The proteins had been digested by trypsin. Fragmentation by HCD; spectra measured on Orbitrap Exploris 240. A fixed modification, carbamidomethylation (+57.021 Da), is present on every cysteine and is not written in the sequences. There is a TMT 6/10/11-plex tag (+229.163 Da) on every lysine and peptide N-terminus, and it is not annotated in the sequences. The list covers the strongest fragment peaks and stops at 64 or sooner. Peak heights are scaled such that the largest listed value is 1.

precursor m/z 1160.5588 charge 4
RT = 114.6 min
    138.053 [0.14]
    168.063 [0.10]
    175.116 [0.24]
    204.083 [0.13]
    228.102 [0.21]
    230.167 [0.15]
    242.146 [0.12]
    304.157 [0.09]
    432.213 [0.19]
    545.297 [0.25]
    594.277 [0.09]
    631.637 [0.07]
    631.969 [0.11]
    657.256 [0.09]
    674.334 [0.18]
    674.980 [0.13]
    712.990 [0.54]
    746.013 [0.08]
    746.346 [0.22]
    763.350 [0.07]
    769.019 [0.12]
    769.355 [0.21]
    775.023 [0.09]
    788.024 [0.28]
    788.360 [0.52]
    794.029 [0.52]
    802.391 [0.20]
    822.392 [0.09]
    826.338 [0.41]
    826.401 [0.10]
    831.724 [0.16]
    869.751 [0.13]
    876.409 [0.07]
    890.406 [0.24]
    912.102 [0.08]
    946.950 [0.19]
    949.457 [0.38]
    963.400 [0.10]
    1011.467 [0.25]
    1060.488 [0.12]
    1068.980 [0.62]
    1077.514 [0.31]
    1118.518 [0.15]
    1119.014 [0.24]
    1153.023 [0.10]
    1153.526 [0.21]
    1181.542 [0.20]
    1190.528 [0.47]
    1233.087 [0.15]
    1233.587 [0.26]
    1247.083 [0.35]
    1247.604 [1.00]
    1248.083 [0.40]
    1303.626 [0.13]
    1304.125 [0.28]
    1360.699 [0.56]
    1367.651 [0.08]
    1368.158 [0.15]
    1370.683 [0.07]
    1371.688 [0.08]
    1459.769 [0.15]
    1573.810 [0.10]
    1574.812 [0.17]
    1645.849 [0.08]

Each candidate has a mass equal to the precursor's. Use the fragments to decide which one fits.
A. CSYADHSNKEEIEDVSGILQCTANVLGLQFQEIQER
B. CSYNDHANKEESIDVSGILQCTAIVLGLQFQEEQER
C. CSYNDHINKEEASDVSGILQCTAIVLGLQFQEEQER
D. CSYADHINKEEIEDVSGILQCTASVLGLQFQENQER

CSYADHSNKEEIEDVSGILQCTANVLGLQFQEIQER, choice A. Per candidate, the matched b and y ions number 27 for A, 4 for B, 4 for C and 5 for D.

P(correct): 99%
Assignments: 175.116 -> y1 +R | 304.157 -> y2 +E | 432.213 -> y3 +Q | 545.297 -> y4 +I | 674.334 -> y5 +E | 802.391 -> y6 +Q | 949.457 -> y7 +F | 1077.514 -> y8 +Q | 1360.699 -> y11 +LGL | 1459.769 -> y12 +V | 1573.810 -> y13 +N | 963.400 -> b6 | 890.406 -> b11^2+ | 946.950 -> b12^2+ +I | 631.637 -> b12^3+ | 1011.467 -> b13^2+ +E | 1068.980 -> b14^2+ +D | 712.990 -> b14^3+ | 1118.518 -> b15^2+ +V | 746.013 -> b15^3+ | 775.023 -> b16^3+ +S | 794.029 -> b17^3+ +G | 1247.083 -> b18^2+ +I | 831.724 -> b18^3+ | 1303.626 -> b19^2+ +L | 1367.651 -> b20^2+ +Q | 912.102 -> b20^3+ | 1060.488 -> y8-17 | 1153.023 -> b16-18^2+ | 1153.526 -> b16-17^2+ | 1181.542 -> b17-18^2+ | 242.146 -> int. LQ | 230.167 -> tag ion | 631.969 -> b12^3+ iso1 | 1119.014 -> b15^2+ iso1 | 1304.125 -> b19^2+ iso1 | 1368.158 -> b20^2+ iso1 | 1574.812 -> y13 iso1